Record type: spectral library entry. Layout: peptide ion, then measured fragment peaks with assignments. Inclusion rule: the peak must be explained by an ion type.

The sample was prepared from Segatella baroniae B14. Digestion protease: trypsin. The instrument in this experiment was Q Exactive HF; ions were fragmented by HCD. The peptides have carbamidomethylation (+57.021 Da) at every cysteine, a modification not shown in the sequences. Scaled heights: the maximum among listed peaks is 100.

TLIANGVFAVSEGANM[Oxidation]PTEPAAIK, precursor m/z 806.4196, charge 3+
187.14 35 a2
215.14 26 b2
240.13 10 PAA internal
260.20 7 y2
328.22 9 b3
353.22 7 PAAI internal
413.74 7 y8^2
496.24 21 PTEPA internal
499.32 47 y5
553.30 7 b6-NH3
567.28 10 PTEPAA internal
628.37 8 y6
669.39 6 b7
729.42 9 y7
808.46 6 y8-H2O
826.47 100 y8
909.51 6 y9-CH4SO
973.50 12 y9
1023.55 6 y10-CH4SO
1087.55 11 y10
1151.61 7 y12-CH4SO
1215.60 11 y12
1431.68 10 y14
Assignment confidence: very high, 99%

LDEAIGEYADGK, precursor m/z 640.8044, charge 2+
102.06 5 E immonium
129.10 8 y1-H2O
136.08 12 Y immonium
147.11 6 y1
173.09 4 EA-CO internal
201.09 12 EA internal
201.12 25 a2
204.13 21 y2
229.12 58 b2
245.08 15 DE internal
300.16 4 IGE internal
316.11 35 DEA internal
319.16 20 y3
350.13 13 GEY internal
358.16 26 b3
390.20 17 y4
401.20 5 a4
411.19 7 b4-H2O
421.17 4 GEYA internal
429.20 35 b4
553.26 25 y5
682.31 9 y6
721.31 6 y7-H2O
739.33 100 y7
852.41 41 y8
923.45 24 y9
1034.48 4 y10-H2O
1052.49 13 y10
1167.52 12 y11
Assignment confidence: very high, 99%

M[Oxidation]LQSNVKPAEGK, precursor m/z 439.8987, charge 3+
101.07 11 Q immonium
129.10 100 y1-H2O
130.09 10 y1-NH3
141.10 11 PA-CO internal
147.11 12 y1
169.10 11 PA internal
186.12 8 y2-H2O
204.13 29 y2
233.13 26 a2
251.14 12 y5^2
298.14 7 PAE internal
315.17 9 y3-H2O
325.19 8 b3-CH4SO
333.18 9 y3
355.16 6 PAEG internal
404.21 10 y4
418.56 13 precursor-CH4SO^3
465.26 11 y9^2
483.25 11 y5-H2O
501.27 84 y5
520.28 12 y10-H2O^2
520.77 19 y10-NH3^2
526.26 12 b5-CH4SO
529.28 8 y10^2
625.33 10 b6-CH4SO
629.36 12 y6
Assignment confidence: very high, 99%

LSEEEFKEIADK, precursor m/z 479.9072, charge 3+
102.06 13 E immonium
120.08 13 F immonium
129.10 51 y1-H2O
130.09 29 y1-NH3
147.11 40 y1
173.13 27 a2
189.09 46 SE-CO internal
199.07 7 SE-H2O internal
201.12 18 b2
217.08 47 SE internal
231.10 11 EE-CO internal
241.08 15 EE-H2O internal
259.09 19 EE internal
262.14 34 y2
276.17 10 FK internal
333.18 32 y3
346.12 17 SEE internal
425.74 11 y7^2
446.26 23 y4
475.17 13 SEEE internal
545.77 26 y9-H2O^2
554.78 27 y9^2
557.29 17 y5-H2O
575.30 36 y5
610.29 33 y10-H2O^2
619.30 19 y10^2
653.81 11 y11-H2O^2
662.82 100 y11^2
703.40 30 y6
850.47 41 y7
979.51 28 y8
992.45 9 b8
1108.55 27 y9
Assignment confidence: very high, 99%

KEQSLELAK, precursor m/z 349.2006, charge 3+
84.04 15 E-H2O immonium
84.08 42 K-NH3 immonium
86.10 100 L/I immonium
101.11 4 a1
102.06 18 E immonium
129.10 32 y1-H2O
130.09 20 y1-NH3
147.11 37 y1
200.14 8 y2-H2O
215.14 11 LE-CO internal
218.15 40 y2
228.12 9 b4-H2O^2
240.14 8 b2-H2O
243.13 9 LE internal
258.15 6 b2
331.23 22 y3
368.19 4 b3-H2O
369.18 4 b3-NH3
386.21 10 b3
442.27 29 y4-H2O
455.22 27 b4-H2O
460.28 31 y4
473.24 27 b4
568.31 4 b5-H2O
586.32 6 b5
Assignment confidence: very high, 99%